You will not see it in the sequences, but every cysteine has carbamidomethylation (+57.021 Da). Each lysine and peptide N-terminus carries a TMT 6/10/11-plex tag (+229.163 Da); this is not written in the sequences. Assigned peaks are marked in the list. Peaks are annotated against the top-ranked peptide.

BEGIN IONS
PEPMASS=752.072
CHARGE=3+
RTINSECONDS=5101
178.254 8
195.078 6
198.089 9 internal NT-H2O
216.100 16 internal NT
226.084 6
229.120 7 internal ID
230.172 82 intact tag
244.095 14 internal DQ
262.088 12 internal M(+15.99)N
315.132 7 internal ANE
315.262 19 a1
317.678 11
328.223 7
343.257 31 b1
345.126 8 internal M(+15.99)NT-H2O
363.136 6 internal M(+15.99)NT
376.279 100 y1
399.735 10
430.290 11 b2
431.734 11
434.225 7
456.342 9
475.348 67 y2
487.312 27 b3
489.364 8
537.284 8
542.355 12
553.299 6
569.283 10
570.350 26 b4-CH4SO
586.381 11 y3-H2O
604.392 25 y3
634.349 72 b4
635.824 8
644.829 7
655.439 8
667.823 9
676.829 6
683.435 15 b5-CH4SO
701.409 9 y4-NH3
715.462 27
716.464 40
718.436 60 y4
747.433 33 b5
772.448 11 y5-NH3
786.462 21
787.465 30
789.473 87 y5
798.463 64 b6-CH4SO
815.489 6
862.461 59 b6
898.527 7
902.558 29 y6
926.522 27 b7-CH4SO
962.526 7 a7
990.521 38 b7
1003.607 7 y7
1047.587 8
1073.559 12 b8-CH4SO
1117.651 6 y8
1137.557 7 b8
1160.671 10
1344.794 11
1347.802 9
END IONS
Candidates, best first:
1) LSGM(+15.99)IDQM(+15.99)NTLANEVK | confident
Mods: oxidation on M4 and oxidation on M8
Elemental formula: C89[13C]8H166N22[15N]2O32S2
Theoretical neutral mass: 2253.1751 Da
Matched intensity: 76%
Bonds covered: 15 of 15
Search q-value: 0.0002
Precursor neutral mass: 2253.194 Da
Order taken from the database: none

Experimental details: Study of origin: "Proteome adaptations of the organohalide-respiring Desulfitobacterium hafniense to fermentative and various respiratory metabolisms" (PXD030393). organism=Desulfitobacterium hafniense DCB-2. The peptides come from proteins digested with trypsin. Instrument used: Orbitrap Fusion Lumos. Fragmentation used: HCD.